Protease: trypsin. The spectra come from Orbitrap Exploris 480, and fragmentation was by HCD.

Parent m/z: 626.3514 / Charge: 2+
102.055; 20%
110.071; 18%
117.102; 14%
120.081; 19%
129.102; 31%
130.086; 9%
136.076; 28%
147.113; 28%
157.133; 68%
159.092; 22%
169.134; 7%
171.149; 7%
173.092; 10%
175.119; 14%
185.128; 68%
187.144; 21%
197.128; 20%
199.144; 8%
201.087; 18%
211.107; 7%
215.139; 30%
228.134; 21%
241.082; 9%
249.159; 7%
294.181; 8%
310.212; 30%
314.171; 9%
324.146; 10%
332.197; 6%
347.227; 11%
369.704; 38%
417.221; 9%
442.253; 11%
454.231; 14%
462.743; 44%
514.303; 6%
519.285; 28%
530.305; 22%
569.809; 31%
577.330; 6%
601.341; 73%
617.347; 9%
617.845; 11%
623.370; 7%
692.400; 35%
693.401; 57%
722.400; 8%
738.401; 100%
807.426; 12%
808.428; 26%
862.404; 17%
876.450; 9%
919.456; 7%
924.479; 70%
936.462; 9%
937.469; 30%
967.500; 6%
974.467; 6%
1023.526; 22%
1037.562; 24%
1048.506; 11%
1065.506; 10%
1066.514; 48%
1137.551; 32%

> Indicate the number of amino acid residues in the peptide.
Peptide length = 10 residues.

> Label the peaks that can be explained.
175.12 -> y(1) | 417.22 -> y(3) | 530.31 -> y(4) | 601.34 -> y(5) | 738.40 -> y(6) | 369.70 -> y(6)++ | 924.48 -> y(7) | 462.74 -> y(7)++ | 1037.56 -> y(8) | 519.29 -> y(8)++ | 569.81 -> y(9)++ | 215.14 -> b(2) | 514.30 -> b(4) | 722.40 -> b(6) | 454.23 -> y(7)-NH3++ | 197.13 -> b(2)-H2O | 310.21 -> b(3)-H2O | 187.14 -> a(2) | 617.35 -> prec-H2O++ | 228.13 -> int. LN | 324.15 -> int. WH | 110.07 -> imm. H | 159.09 -> imm. W | 617.85 -> prec-H2O++ M+1

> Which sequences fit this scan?
ITIWHALNQR [confident, 99%]
Another precursor seems to contribute: LAEEDPTFTVK/2 at m/z 625.32, with 147.11 -> y(1) | 185.13 -> b(2) | 314.17 -> b(3) | 347.23 -> y(3) | 692.40 -> y(6) | 807.43 -> y(7) | 936.46 -> y(8) | 1065.51 -> y(9)